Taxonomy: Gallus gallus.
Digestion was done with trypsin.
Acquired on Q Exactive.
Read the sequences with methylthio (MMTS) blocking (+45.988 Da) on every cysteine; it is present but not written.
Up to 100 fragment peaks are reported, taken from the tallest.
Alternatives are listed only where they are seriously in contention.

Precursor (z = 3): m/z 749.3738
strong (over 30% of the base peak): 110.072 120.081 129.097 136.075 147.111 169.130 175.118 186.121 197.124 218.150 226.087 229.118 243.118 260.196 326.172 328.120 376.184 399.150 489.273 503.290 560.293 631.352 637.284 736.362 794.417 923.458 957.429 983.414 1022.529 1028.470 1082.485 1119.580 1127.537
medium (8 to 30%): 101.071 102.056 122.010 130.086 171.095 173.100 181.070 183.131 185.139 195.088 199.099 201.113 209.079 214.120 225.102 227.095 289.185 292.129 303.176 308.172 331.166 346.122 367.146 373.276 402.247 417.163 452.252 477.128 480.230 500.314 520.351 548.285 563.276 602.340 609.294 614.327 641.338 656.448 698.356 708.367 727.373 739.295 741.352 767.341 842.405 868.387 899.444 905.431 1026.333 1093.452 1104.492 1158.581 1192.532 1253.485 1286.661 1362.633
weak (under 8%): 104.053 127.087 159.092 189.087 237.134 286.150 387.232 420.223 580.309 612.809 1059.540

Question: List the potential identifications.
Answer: DGVDLHVYEVPVEYQTVQR
Est. probability: 0.99

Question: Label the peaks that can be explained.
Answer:
m/z 923.458: y7
m/z 1028.470: b9
m/z 1127.537: b10
m/z 1119.580: y9
m/z 794.417: y6
m/z 110.072: imm(H)
m/z 136.075: imm(Y)
m/z 503.290: y4
m/z 736.362: b7
m/z 1022.529: y8
m/z 175.118: y1
m/z 326.172: internal EVP
m/z 560.293: y9^2
m/z 631.352: y5
m/z 101.071: imm(Q)
m/z 102.056: imm(E)
m/z 402.247: y3
m/z 303.176: y2
m/z 614.327: y5-NH3
m/z 708.367: a7
m/z 286.150: y2-NH3
Looks chimeric with: QNCFDDFQYAAK [z=2] - y1 147.111, y2 218.150, y3 289.185, y4 452.252, y5 580.309, y6 727.373, y7 842.405, y8 957.429